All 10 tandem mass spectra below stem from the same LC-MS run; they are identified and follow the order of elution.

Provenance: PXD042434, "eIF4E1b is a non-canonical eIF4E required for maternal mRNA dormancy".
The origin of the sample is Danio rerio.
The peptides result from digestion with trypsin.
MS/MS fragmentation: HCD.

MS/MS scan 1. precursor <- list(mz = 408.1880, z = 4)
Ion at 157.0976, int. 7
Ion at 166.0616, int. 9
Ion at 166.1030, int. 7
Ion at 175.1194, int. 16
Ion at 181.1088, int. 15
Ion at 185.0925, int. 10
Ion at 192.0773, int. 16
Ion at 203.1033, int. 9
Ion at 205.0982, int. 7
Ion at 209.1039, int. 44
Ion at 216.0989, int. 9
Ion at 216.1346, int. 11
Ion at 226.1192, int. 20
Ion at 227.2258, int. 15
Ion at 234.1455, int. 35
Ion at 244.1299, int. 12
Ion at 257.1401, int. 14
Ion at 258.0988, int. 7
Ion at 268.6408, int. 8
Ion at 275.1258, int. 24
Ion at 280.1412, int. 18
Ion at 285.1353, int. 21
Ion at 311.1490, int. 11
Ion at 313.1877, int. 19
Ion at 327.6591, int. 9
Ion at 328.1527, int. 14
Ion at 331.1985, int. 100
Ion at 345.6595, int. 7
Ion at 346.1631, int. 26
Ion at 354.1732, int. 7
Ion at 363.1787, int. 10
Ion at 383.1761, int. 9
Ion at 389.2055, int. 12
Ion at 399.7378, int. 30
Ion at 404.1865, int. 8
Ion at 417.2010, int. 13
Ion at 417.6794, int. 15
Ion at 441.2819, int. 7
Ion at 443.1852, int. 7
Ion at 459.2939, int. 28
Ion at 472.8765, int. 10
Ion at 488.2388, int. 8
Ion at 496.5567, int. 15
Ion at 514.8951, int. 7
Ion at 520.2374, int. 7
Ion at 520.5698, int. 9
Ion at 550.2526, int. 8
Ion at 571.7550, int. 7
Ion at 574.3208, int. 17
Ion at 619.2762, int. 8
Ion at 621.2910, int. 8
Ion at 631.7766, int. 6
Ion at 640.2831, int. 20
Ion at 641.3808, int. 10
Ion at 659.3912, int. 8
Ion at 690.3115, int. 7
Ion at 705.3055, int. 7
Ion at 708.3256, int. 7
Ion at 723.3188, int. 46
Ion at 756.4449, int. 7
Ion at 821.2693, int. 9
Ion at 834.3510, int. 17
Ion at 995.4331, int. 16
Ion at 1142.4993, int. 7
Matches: {"AAAHHFGSQC[+45.9877]DKPSK": "good"}
Species: Danio rerio
Fragment matches:
157.0976	y3-H2O++
166.1030	y3++
181.1088	int(AH-CO)
185.0925	int(PS)
205.0982	int(FG)
209.1039	int(AH)
216.0989	int(SQ)
216.1346	y2-H2O
234.1455	y2
244.1299	int(DK)
257.1401	int(HF-CO)
275.1258	int(HH)
280.1412	int(AAH)
285.1353	int(HF)
313.1877	y3-H2O
331.1985	y3
346.1631	int(AHH)
417.2010	int(AAHH)
417.6794	y7-NH3++
441.2819	y4-H2O
459.2939	y4
472.8765	y12+++
488.2388	b5
496.5567	y13+++
520.2374	y14+++
520.5698	y14+++ isotope
571.7550	y10++
574.3208	y5
631.7766	y11-NH3++
640.2831	y11++
705.3055	y6-H2O
723.3188	y6
834.3510	y7-NH3
995.4331	y9
1142.4993	y10

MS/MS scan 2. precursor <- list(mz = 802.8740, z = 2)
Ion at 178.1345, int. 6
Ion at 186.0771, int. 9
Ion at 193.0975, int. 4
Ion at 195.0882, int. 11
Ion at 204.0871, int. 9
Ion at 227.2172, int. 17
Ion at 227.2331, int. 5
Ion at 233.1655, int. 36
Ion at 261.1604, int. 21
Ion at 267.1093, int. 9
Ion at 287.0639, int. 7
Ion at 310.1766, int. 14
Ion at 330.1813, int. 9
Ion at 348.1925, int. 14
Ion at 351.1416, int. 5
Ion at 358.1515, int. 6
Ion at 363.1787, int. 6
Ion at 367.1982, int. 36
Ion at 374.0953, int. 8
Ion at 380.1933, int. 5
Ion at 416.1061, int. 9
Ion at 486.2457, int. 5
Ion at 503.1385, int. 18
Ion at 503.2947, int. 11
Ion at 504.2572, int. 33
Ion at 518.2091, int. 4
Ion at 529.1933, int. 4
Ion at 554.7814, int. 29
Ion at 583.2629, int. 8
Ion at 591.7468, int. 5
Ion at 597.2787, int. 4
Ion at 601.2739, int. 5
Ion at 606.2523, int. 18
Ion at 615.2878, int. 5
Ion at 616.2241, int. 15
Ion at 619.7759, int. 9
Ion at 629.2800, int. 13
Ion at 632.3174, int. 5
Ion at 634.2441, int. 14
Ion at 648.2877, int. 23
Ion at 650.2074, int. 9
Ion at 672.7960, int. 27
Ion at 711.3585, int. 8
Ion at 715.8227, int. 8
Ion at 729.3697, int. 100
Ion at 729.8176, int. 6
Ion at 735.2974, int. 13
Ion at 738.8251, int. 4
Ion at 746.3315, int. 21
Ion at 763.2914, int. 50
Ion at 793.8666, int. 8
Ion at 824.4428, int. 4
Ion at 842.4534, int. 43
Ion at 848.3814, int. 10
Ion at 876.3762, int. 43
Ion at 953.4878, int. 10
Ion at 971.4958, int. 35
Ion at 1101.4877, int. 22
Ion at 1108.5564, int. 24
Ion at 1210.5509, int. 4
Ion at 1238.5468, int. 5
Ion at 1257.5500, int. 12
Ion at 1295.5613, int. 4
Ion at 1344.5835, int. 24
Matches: {"LFSC[+45.9877]HELPQHGYK": "good"}
Species: Danio rerio
Fragment matches:
195.0882	int(HG)
233.1655	a2
261.1604	b2
267.1093	int(HE)
287.0639	int(C[+45.9877]H)
310.1766	y2
330.1813	b3-H2O
348.1925	b3
358.1515	int(HGY)
363.1787	int(PQH)
367.1982	y3
374.0953	int(SC[+45.9877]H)
380.1933	int(HEL)
416.1061	int(C[+45.9877]HE)
486.2457	y4-H2O
503.1385	int(SC[+45.9877]HE)
504.2572	y4
529.1933	int(C[+45.9877]HEL)
554.7814	y9++
583.2629	int(PQHGY)
606.2523	a5
615.2878	y5-NH3
619.7759	b10++
629.2800	y10++
632.3174	y5
634.2441	b5
648.2877	b11++
672.7960	y11++
729.3697	y6
729.8176	b12++
735.2974	a6
746.3315	y12++
763.2914	b6
793.8666	prec-H2O++
842.4534	y7
848.3814	a7
876.3762	b7
953.4878	y8-H2O
971.4958	y8
1101.4877	b9
1108.5564	y9
1210.5509	a10
1238.5468	b10
1257.5500	y10
1295.5613	b11
1344.5835	y11

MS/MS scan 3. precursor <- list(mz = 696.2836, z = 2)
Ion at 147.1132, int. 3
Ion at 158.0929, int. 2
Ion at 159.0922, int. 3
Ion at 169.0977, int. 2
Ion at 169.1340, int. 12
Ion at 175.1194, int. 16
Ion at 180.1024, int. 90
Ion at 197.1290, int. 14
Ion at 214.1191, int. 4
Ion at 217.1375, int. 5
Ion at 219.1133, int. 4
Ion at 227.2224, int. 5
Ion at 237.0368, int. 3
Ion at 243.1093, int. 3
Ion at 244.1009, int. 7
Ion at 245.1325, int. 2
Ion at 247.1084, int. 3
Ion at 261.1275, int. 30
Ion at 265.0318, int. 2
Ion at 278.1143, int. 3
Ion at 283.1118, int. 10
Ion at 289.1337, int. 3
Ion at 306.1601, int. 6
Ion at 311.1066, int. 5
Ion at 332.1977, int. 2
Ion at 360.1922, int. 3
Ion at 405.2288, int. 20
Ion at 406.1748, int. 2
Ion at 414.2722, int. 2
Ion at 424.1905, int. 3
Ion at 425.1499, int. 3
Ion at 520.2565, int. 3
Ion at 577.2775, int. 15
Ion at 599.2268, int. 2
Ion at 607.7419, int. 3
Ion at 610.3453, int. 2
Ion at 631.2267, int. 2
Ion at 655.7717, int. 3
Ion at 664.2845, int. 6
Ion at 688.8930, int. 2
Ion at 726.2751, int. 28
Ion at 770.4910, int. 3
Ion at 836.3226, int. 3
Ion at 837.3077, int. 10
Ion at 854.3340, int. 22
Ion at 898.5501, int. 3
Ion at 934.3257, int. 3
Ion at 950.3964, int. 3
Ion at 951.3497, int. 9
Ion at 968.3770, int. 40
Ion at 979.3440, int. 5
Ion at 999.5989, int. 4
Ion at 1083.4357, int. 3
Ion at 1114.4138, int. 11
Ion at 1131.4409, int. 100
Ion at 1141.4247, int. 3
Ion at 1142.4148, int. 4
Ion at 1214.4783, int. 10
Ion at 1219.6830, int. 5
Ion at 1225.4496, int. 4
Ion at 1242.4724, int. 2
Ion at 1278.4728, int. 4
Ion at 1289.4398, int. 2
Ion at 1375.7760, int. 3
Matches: {"IM[+15.9949]YNQC[+45.9877]GDVMR": "good"}
Species: Danio rerio
Fragment matches:
158.0929	y1-NH3
175.1194	y1
197.1290	b2-CH4SO
243.1093	int(NQ)
261.1275	b2
278.1143	int(YN)
283.1118	int(M[+15.9949]Y-CO)
289.1337	y2-NH3
306.1601	y2
311.1066	int(M[+15.9949]Y)
360.1922	b3-CH4SO
405.2288	y3
406.1748	int(YNQ)
424.1905	b3
425.1499	int(M[+15.9949]YN)
520.2565	y4
577.2775	y5
631.2267	y10-NH3++
664.2845	prec-CH4SO++
726.2751	y6
836.3226	y7-H2O
837.3077	y7-NH3
854.3340	y7
951.3497	y8-NH3
968.3770	y8
1114.4138	y9-NH3
1131.4409	y9
1214.4783	y10-CH4SO
1278.4728	y10

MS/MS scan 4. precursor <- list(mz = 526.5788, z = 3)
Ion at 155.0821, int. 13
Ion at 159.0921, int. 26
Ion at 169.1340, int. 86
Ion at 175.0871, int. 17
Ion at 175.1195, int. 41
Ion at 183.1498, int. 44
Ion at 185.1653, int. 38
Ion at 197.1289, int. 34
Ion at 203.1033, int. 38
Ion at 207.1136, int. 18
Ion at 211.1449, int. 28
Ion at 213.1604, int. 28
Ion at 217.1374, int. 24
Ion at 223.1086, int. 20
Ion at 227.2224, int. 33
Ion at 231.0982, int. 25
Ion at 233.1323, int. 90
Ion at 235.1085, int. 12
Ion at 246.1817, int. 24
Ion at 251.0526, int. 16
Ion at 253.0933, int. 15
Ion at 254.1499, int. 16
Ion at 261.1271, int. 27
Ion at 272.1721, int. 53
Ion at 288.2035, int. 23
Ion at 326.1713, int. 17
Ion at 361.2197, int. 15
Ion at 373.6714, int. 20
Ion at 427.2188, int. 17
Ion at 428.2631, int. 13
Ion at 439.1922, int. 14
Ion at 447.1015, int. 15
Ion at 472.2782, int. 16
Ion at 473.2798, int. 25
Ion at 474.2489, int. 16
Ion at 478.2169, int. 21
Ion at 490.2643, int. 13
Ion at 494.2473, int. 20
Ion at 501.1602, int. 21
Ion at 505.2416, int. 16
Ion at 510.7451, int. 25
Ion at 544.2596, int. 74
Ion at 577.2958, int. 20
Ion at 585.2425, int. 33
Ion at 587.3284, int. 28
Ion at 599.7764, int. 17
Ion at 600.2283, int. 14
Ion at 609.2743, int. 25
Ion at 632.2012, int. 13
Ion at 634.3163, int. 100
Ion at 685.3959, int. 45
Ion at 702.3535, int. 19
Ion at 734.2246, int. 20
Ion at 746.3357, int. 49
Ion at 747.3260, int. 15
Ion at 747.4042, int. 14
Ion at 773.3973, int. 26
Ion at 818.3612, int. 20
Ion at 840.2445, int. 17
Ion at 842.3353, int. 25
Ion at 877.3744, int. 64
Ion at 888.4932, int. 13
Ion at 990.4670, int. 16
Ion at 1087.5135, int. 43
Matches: {"M[+15.9949]LTEPIMHDC[+45.9877]VVK": "good"}
Species: Danio rerio
Fragment matches:
197.1289	b2-CH4SO
233.1323	a2
246.1817	y2
261.1271	b2
373.6714	y6++
427.2188	b4-CH4SO
439.1922	y7++
494.2473	y4
501.1602	int(HDC[+45.9877]V)
544.2596	y9++
599.7764	y10-H2O++
609.2743	y5
746.3357	y6
877.3744	y7
990.4670	y8
1087.5135	y9

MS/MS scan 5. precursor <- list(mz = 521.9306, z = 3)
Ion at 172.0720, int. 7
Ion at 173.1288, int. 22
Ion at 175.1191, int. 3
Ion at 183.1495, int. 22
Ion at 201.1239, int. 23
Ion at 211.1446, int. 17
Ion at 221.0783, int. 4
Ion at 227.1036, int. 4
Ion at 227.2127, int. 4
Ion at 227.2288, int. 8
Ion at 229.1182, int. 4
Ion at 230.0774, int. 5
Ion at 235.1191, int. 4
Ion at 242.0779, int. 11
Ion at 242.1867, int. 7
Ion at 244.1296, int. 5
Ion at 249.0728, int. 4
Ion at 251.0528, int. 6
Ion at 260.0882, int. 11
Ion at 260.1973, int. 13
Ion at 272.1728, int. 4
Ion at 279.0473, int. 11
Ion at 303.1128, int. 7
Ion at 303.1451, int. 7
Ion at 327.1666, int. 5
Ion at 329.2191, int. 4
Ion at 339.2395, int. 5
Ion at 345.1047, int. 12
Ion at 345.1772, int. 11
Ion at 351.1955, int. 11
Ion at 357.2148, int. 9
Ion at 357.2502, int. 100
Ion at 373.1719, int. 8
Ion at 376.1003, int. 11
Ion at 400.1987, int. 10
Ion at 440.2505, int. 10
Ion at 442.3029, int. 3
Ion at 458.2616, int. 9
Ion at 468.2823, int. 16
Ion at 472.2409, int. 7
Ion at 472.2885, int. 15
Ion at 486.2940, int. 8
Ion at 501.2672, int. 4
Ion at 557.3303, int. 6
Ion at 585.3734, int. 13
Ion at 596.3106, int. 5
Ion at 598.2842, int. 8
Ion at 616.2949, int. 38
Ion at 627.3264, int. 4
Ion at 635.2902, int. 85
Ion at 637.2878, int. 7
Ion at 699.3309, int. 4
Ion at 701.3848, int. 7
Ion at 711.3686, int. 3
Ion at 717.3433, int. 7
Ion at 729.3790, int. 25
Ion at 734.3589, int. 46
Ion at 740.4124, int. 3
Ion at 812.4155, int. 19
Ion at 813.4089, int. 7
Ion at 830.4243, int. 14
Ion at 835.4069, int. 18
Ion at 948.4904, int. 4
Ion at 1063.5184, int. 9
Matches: {"GSDIKDITVC[+45.9877]EPLK": "good"}
Species: Danio rerio
Fragment matches:
173.1288	int(TV-CO)
183.1495	int(PL-CO)
201.1239	int(TV)
211.1446	int(PL)
221.0783	int(VC[+45.9877]-CO)
227.1036	int(EP)
229.1182	int(DI)
242.0779	b3-H2O
242.1867	y2-H2O
244.1296	int(KD)
249.0728	int(VC[+45.9877])
251.0528	int(C[+45.9877]E-CO)
260.0882	b3
260.1973	y2
279.0473	int(C[+45.9877]E)
339.2395	y3-H2O
345.1772	a4
357.2148	int(DIK)
357.2502	y3
373.1719	b4
376.1003	int(C[+45.9877]EP)
458.2616	int(KDIT)
468.2823	y4-H2O
472.2409	int(DIKD)
486.2940	y4
501.2672	b5
596.3106	y10++
598.2842	b6-H2O
616.2949	b6
635.2902	y5
701.3848	a7
711.3686	b7-H2O
729.3790	b7
734.3589	y6
812.4155	b8-H2O
830.4243	b8
835.4069	y7
948.4904	y8
1063.5184	y9

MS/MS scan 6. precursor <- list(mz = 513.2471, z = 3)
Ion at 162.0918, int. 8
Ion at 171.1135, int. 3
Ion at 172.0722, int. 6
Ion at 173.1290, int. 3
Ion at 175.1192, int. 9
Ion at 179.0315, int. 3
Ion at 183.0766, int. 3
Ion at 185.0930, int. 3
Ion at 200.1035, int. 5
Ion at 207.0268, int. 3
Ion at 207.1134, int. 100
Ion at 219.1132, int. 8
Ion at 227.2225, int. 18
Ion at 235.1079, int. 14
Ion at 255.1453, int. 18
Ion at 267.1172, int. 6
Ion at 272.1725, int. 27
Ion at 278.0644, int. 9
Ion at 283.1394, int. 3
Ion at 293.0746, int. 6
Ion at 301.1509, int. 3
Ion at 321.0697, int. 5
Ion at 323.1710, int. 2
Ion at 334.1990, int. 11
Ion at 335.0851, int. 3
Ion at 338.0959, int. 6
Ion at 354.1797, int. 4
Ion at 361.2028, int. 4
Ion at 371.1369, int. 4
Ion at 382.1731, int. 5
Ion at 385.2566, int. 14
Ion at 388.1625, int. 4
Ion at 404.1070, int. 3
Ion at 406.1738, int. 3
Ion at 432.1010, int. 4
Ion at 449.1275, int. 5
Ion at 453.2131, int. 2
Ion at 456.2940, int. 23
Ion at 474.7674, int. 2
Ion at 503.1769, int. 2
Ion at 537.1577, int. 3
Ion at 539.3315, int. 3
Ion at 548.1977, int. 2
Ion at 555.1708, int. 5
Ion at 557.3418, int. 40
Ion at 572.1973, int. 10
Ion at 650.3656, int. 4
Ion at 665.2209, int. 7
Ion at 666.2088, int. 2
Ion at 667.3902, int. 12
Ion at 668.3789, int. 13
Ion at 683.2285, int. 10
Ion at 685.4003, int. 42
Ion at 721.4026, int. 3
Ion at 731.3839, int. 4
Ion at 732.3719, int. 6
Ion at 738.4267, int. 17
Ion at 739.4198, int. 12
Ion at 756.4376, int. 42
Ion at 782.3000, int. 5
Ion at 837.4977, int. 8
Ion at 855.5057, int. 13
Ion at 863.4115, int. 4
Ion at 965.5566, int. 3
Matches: {"SFGGGC[+45.9877]QVAQTALPR": "good"}
Species: Danio rerio
Fragment matches:
171.1135	int(VA)
172.0722	int(GGG)
175.1192	y1
179.0315	int(GC[+45.9877]-CO)
200.1035	int(AQ)
207.0268	int(GC[+45.9877])
207.1134	a2
235.1079	b2
255.1453	y2-NH3
272.1725	y2
278.0644	int(C[+45.9877]Q)
283.1394	int(AQT-H2O)
301.1509	int(AQT)
321.0697	int(GGGC[+45.9877])
334.1990	y6-H2O++
335.0851	int(GC[+45.9877]Q)
385.2566	y3
388.1625	b5-H2O
406.1738	b5
456.2940	y4
537.1577	b6-H2O
539.3315	y5-H2O
555.1708	b6
557.3418	y5
665.2209	b7-H2O
666.2088	b7-NH3
667.3902	y6-H2O
668.3789	y6-NH3
683.2285	b7
685.4003	y6
738.4267	y7-H2O
756.4376	y7
782.3000	b8
837.4977	y8-H2O
855.5057	y8
965.5566	y9-H2O

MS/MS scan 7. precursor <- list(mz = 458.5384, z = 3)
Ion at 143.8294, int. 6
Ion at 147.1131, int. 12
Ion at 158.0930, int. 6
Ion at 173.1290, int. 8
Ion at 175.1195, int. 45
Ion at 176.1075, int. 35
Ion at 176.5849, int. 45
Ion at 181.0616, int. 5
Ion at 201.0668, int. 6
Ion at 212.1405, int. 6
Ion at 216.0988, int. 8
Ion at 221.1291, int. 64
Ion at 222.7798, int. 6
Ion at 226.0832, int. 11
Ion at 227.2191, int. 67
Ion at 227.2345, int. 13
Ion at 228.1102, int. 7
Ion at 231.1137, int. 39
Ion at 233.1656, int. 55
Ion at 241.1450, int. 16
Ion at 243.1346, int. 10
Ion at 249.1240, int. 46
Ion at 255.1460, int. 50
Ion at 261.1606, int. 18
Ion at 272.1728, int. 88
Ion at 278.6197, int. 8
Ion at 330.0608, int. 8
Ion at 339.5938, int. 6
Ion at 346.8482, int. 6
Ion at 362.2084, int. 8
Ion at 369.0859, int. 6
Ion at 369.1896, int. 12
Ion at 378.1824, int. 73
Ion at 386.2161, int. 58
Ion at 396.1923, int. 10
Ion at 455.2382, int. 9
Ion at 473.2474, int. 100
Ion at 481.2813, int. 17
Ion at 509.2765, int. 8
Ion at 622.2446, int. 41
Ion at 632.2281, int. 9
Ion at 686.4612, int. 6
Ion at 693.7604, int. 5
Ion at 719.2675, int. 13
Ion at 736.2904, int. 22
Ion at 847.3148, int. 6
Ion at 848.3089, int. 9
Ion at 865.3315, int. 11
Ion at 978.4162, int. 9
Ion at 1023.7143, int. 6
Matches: {"FTFIENC[+45.9877]SNPR": "good"}
Species: Danio rerio
Fragment matches:
158.0930	y1-NH3
175.1195	y1
221.1291	a2
231.1137	b2-H2O
233.1656	int(FI-CO)
243.1346	int(IE)
249.1240	b2
255.1460	y2-NH3
261.1606	int(FI)
272.1728	y2
362.2084	int(TFI)
369.1896	y3-NH3
378.1824	b3-H2O
386.2161	y3
396.1923	b3
455.2382	y4-H2O
473.2474	y4
481.2813	a4
509.2765	b4
622.2446	y5
719.2675	y6-NH3
736.2904	y6
847.3148	y7-H2O
848.3089	y7-NH3
865.3315	y7
978.4162	y8

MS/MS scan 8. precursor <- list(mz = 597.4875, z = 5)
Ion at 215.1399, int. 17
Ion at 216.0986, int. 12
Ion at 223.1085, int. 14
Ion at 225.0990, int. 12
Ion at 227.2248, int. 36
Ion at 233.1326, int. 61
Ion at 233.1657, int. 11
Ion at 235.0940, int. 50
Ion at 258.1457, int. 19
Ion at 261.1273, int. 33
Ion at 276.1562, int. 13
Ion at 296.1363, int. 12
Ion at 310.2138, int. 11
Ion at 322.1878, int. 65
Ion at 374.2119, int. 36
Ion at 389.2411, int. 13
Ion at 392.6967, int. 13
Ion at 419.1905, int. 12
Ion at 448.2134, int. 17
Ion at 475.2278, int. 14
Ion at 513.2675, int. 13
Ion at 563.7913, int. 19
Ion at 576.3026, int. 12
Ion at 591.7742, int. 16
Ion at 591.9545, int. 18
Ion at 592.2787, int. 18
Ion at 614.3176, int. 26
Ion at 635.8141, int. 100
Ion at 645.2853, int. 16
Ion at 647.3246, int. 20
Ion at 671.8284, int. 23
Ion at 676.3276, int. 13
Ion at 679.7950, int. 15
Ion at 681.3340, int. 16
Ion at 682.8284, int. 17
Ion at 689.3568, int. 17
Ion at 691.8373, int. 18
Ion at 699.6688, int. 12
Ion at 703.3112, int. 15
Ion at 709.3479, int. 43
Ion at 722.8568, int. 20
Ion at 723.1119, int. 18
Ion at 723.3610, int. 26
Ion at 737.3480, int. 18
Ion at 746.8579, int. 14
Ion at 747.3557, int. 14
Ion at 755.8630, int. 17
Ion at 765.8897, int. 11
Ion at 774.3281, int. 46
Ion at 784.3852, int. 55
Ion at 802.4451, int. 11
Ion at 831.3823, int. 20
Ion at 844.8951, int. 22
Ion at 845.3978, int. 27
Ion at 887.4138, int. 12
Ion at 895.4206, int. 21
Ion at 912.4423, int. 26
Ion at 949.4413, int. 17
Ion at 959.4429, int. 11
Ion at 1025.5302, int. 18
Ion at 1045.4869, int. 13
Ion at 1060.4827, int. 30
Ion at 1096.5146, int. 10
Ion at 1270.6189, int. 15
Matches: {"C[+45.9877]LRPEELASHISQMDTTLQHEELEK": "good"}
Species: Danio rerio
Fragment matches:
215.1399	int(TL)
216.0986	int(SQ)
225.0990	int(SH)
235.0940	a2
258.1457	y2-H2O
276.1562	y2
296.1363	int(ASH)
389.2411	y3
392.6967	y6++
419.1905	b3
513.2675	y8++
563.7913	y9++
591.7742	b10++
592.2787	b10++ isotope
614.3176	y10++
645.2853	b5
647.3246	y5
671.8284	y11++
682.8284	b12-H2O++
691.8373	b12++
699.6688	y18+++
737.3480	y12++
746.8579	b13-H2O++
747.3557	b13-NH3++
755.8630	b13++
774.3281	b6
784.3852	y6
844.8951	y14++
845.3978	y14++ isotope
887.4138	b7
895.4206	y7-NH3
912.4423	y7
1025.5302	y8
1045.4869	b9

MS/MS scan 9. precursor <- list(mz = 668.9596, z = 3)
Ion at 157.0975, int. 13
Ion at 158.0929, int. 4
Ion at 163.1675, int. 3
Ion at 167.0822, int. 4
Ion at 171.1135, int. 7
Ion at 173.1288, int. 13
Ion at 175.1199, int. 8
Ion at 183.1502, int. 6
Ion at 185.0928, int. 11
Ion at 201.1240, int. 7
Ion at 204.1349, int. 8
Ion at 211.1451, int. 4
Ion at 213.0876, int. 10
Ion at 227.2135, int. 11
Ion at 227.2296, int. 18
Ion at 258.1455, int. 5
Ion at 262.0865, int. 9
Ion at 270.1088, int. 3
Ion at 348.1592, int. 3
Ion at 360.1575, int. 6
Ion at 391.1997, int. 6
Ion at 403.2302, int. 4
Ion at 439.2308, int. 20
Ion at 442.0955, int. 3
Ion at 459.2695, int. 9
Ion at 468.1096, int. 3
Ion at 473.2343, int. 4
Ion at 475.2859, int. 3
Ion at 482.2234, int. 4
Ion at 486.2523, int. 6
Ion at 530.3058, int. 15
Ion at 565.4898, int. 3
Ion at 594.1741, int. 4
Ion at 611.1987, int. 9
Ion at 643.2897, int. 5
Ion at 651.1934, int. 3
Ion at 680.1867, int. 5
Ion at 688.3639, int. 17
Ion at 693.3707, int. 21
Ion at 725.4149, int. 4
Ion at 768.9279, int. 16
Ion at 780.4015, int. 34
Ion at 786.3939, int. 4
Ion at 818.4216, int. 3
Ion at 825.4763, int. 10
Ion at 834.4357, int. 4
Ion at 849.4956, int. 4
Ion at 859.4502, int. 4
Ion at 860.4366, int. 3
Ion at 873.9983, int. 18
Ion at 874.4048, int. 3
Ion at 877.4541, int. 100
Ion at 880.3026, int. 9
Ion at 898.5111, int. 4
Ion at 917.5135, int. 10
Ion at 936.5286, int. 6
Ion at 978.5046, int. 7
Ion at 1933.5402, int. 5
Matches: {"SLM[+15.9949]NC[+45.9877]GPDFTPSYANLGR": "good"}
Species: Danio rerio
Fragment matches:
157.0975	int(PS-CO)
158.0929	y1-NH3
167.0822	int(PS-H2O)
171.1135	int(LG)
173.1288	a2
175.1199	y1
185.0928	int(PS)
201.1240	b2
213.0876	int(PD)
262.0865	int(M[+15.9949]N)
270.1088	int(GPD)
348.1592	b3
360.1575	int(PDF)
439.2308	y8++
459.2695	y4
530.3058	y5
594.1741	b5-NH3
611.1987	b5
651.1934	b6-NH3
693.3707	y6
780.4015	y7
859.4502	y8-H2O
860.4366	y8-NH3
877.4541	y8
880.3026	b8
978.5046	y9

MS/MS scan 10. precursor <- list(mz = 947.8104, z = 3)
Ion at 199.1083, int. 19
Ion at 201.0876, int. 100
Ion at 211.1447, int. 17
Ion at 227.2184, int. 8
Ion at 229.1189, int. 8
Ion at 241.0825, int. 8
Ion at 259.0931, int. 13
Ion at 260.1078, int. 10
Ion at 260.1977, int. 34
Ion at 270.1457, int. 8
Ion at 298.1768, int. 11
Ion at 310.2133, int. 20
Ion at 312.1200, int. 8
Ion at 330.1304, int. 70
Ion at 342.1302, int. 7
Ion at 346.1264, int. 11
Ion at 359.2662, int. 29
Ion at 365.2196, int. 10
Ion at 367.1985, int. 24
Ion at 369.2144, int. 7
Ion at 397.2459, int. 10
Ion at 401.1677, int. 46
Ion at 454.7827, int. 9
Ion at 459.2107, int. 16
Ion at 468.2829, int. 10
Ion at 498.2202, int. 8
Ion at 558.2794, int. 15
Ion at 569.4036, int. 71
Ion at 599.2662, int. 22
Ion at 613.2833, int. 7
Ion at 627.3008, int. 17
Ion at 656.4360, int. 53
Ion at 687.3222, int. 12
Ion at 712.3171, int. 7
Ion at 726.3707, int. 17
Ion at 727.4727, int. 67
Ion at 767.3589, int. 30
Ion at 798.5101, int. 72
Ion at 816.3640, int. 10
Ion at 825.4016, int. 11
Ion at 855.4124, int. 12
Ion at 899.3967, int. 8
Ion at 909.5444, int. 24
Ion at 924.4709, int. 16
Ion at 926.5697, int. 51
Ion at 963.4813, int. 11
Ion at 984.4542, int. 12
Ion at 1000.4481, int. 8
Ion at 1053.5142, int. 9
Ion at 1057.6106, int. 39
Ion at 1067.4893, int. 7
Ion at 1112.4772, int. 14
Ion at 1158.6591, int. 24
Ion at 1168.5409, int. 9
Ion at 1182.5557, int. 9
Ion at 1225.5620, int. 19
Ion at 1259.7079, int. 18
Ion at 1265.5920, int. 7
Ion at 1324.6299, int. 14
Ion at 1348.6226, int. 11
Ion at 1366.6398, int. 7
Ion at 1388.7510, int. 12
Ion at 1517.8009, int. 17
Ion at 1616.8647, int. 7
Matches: {"AEEAPTPAPVC[+45.9877]LVEETTMQAASPIVLK": "good"}
Species: Danio rerio
Fragment matches:
199.1083	int(PT)
201.0876	b2
211.1447	int(PI)
229.1189	int(VE)
241.0825	int(EE-H2O)
259.0931	int(EE)
260.1078	int(MQ)
260.1977	y2
270.1457	int(APT)
298.1768	int(SPI)
310.2133	int(PIV)
312.1200	b3-H2O
330.1304	b3
346.1264	int(PVC[+45.9877])
359.2662	y3
365.2196	int(PAPV)
367.1985	int(APTP)
369.2144	int(ASPI)
397.2459	int(SPIV)
401.1677	b4
454.7827	y9-H2O++
459.2107	int(PVC[+45.9877]L)
498.2202	b5
558.2794	int(PVC[+45.9877]LV)
569.4036	y5
599.2662	b6
627.3008	int(PAPVC[+45.9877]L)
656.4360	y6
687.3222	int(PVC[+45.9877]LVE)
727.4727	y7
767.3589	b8
798.5101	y8
909.5444	y9-NH3
926.5697	y9
963.4813	b10
1057.6106	y10
1112.4772	b11
1158.6591	y11
1225.5620	b12
1259.7079	y12
1324.6299	b13
1388.7510	y13
1517.8009	y14
1616.8647	y15